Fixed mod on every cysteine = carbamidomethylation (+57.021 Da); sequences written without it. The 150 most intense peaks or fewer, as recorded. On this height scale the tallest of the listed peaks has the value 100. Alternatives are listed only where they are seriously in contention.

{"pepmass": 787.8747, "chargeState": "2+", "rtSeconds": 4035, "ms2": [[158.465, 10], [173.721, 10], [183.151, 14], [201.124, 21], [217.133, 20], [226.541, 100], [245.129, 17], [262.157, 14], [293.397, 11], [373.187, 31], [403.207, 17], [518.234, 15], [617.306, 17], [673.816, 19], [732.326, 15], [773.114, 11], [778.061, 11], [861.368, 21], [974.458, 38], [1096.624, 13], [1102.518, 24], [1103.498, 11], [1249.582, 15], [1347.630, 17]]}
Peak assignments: [(201.124, "a2+"), (217.133, "internal-PF-CO"), (245.129, "internal-PF"), (373.187, "internal-PFQ"), (403.207, "y4+"), (518.234, "y5+"), (617.306, "y6+"), (673.816, "y12++"), (732.326, "y7+"), (861.368, "y8+"), (974.458, "y9+"), (1102.518, "y10+"), (1249.582, "y11+")]
Hits:
* EVPFQLEDVDGNGR (prob. 99%)
Molecular formula: C67H103N19O25
Monoisotopic mass: 1573.7372 Da
Explained intensity: 55%
Cleavages seen: 9 of 13
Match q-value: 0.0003
Stretches of unproven order: E1-V2, G11-R14

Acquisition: The biological material was derived from Fervidobacterium gondwanense DSM 13020. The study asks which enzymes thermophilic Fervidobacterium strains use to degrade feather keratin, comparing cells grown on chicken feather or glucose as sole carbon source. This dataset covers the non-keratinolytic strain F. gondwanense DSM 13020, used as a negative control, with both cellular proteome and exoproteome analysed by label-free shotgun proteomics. Conditions of this sample: strain: DSM 13020; genome: CP126501. The peptides come from proteins digested with trypsin. Instrument | Orbitrap Exploris 480.